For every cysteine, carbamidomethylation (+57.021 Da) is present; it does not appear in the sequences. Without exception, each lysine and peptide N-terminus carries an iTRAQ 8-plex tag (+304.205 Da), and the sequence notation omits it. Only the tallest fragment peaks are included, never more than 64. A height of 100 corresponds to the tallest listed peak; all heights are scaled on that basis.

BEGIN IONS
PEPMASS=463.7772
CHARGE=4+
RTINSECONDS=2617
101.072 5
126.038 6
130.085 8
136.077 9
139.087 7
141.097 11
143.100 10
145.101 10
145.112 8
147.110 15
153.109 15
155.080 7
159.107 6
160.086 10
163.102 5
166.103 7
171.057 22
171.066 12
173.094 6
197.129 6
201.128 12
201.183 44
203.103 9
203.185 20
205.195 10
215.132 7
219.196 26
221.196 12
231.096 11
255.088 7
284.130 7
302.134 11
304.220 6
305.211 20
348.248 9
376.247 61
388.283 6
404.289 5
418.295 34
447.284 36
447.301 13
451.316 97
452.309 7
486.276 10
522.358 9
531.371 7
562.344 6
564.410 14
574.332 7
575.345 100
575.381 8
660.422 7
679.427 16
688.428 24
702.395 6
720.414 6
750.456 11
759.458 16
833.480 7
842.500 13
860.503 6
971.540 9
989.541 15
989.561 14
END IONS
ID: AAQLATEIADIK - very high, 99%
PTMs: only the fixed ones; Formula: C68[13C]14H142N20[15N]2O25; Error: -7.0 ppm; Intensity explained: 51%; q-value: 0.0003; From protein: Early endosome antigen 1 (Eea1, Q8BL66)
Fragment ions: 101.072 = Imm-Q | 203.103 = TE-CO internal | 231.096 = TE internal | 302.134 = ATE internal | 305.211 = tag ion | 348.248 = a1 | 376.247 = b1 | 447.284 = b2 | 451.316 = y1 | 564.410 = y2 | 574.332 = y8-NH3++ | 575.345 = b3 | 679.427 = y3 | 688.428 = b4 | 750.456 = y4 | 759.458 = b5 | 842.500 = b6-H2O | 860.503 = b6 | 971.540 = b7-H2O | 989.561 = b7

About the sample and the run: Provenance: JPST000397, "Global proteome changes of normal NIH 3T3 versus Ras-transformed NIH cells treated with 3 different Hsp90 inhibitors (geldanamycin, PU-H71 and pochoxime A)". Species of origin: Mus musculus. An isogenic pair of normal and Ras-transformed NIH-3T3 mouse fibroblasts was used to test how three chemically different Hsp90 inhibitors (geldanamycin, PU-H71, pochoxime A) change the proteome, and whether transformed cells are more sensitive. Cells were treated at IC25 doses or with DMSO for 24 h, and the eight conditions were multiplexed with iTRAQ 8-plex in three biological experiments, each fractionated before LC-MS/MS. Experimental condition: material: cultured fibroblast cells; time: 24 h treatment; medium: DMEM with 10% fetal bovine serum; mixed in run: normal NIH-3T3 and Ras-transformed NIH-3T3 cells treated with vehicle (DMSO), geldanamycin, PU-H71 or pochoxime A. For digestion, trypsin was used. The mass spectrometer used for acquisition was TripleTOF 5600.